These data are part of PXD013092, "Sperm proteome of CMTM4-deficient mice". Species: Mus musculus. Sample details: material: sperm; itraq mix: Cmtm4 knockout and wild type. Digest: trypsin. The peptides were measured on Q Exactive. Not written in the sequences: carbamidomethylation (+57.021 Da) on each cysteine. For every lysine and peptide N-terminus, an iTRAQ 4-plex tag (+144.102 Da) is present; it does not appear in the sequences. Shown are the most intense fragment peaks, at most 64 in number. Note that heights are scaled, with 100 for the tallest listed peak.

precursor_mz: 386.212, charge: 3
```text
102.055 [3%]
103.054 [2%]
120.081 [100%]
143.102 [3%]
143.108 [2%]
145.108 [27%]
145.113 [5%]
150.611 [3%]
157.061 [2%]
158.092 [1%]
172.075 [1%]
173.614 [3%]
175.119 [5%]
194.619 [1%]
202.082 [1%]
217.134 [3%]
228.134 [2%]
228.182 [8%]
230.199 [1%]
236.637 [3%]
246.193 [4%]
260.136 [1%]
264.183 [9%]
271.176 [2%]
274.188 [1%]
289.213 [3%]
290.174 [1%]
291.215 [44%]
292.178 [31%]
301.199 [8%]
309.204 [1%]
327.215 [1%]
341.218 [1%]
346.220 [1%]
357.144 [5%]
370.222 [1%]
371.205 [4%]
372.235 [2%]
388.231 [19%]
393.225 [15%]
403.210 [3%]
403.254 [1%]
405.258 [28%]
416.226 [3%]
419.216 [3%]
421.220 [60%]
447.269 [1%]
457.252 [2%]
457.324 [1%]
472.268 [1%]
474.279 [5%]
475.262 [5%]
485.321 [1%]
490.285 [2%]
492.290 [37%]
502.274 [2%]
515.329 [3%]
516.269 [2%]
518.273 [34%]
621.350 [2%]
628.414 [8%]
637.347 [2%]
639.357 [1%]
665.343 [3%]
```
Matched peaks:
| m/z | ion |
|---|---|
| 291.215 | y1+ +K |
| 405.258 | y2+ +N |
| 492.290 | y3+ +S |
| 639.357 | y4+ +F |
| 292.178 | b1+ +F |
| 421.220 | b2+ +E |
| 518.273 | b3+ +P |
| 665.343 | b4+ +F |
| 274.188 | y1-NH3+ |
| 388.231 | y2-NH3+ |
| 194.619 | y2-NH3++ |
| 474.279 | y3-H2O+ |
| 475.262 | y3-NH3+ |
| 621.350 | y4-H2O+ |
| 403.210 | b2-H2O+ |
| 264.183 | a1+ |
| 393.225 | a2+ |
| 637.347 | a4+ |
| 202.082 | internal SN |
| 102.055 | E immonium |
| 120.081 | F immonium |
| 145.108 | cleaved tag |
Call: FEPFSNK
Estimated confidence: 0.99
Other possibilities: none found
Mods: only the fixed ones
Chemical formula: C49[13C]6H81N11[15N]2O14
Calculated mass: 1155.6168 Da
Matched intensity: 80%
Bond coverage: 6 of 6
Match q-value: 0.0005
Protein match: Calreticulin (Calr, P14211)
Species: Mus musculus